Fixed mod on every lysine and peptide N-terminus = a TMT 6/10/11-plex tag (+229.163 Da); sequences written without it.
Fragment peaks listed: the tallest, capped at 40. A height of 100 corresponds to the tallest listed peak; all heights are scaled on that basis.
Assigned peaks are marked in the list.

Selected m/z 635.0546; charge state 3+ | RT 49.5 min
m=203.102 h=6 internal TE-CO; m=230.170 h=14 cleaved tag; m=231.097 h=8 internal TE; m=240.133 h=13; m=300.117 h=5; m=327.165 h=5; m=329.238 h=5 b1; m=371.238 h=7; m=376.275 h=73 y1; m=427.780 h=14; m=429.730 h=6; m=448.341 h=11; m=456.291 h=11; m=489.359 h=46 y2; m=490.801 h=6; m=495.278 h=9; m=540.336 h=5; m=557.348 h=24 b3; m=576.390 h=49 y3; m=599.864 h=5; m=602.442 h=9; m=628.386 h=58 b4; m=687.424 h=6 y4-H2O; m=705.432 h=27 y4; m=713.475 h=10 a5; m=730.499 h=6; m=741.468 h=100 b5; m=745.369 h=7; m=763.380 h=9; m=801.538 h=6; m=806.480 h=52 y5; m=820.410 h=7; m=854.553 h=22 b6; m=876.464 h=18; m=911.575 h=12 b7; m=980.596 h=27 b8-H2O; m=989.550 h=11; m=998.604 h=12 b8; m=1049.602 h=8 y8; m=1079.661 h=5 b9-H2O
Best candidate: VLDAIIGSVTESLK 90%
PTMs: only the fixed ones
Calculated mass: 1902.1443 Da
Error: -1.2 ppm
Explained intensity: 77%
Bonds covered: 12 of 13
Measured neutral mass: 1902.142 Da
Order not fixed by the main ion series: L2-D3

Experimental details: Protein digestion was performed with trypsin. Fragmentation | HCD.